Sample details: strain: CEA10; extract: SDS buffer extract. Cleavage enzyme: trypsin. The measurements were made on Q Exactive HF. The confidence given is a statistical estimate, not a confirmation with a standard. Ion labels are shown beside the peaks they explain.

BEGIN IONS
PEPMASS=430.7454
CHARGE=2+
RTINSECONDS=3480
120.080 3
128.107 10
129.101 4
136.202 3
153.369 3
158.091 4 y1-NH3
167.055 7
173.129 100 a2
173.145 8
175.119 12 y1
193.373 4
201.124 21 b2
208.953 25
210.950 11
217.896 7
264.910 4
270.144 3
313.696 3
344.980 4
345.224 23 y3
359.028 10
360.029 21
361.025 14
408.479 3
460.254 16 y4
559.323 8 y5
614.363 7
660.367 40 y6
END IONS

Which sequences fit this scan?
SLTVDGLR
Posterior probability: 99%

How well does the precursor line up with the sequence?
The m/z should be 430.7454 in theory, so the error is -0.1 ppm.